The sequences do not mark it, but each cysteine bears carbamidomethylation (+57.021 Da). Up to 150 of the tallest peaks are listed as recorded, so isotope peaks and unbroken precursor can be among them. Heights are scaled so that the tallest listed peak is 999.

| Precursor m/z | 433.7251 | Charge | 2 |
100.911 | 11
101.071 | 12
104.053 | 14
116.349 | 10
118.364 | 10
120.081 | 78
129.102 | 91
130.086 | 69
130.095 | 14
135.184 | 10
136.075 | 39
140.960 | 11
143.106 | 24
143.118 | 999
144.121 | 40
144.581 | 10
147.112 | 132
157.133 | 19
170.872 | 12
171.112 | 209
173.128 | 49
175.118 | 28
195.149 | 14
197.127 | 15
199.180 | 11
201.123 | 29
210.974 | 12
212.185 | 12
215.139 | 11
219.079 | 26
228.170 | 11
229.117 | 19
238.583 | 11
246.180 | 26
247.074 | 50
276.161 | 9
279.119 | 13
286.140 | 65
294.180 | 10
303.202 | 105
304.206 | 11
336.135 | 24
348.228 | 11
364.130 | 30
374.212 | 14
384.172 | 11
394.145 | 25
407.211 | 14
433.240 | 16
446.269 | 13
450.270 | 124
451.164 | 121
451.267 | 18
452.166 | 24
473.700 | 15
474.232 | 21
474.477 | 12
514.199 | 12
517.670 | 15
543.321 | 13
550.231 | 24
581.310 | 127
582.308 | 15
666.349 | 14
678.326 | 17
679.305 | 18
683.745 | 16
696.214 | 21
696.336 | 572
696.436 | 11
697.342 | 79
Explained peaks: y1 +K 147.112, y2 +V 246.180, y3 +G 303.202, y4 +F 450.270, y5 +M 581.310, y6 +D 696.336, b2 +GL 171.112, b3 +D 286.140, y1-18 129.102, y1-17 130.086, y2-18 228.170, y6-18 678.326, y6-17 679.305, a2 143.118, int(LD-28) 201.123, int(DM-28) 219.079, int(LD) 229.117, int(DM) 247.074, int(MFG) 336.135, int(DMF) 394.145, int(DMFG) 451.164, imm(M) 104.053, imm(F) 120.081, a2 iso1 144.121, y3 iso1 304.206, int(DMFG) iso1 452.166, y5 iso1 582.308, y6 iso1 697.342
Sequence: GLDMFGVK
Posterior probability: 99%
Other contenders: n/a
Calculated mass: 865.4368 Da; Bonds covered: 6 of 7; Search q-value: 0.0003; Neutral mass: 865.436 Da

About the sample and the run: The sample comes from Marchantia polymorpha. Conditions of this sample: run type: fraction series; material: thallus with rhizoids; pooled conditions: Tak-1, Tak-2, Mpfer-1, Mpmri-1; extract: strong cation exchange fractionation; fraction: SCX fraction 6. The enzyme used for digestion was trypsin. Measured on Q Exactive Plus (HCD).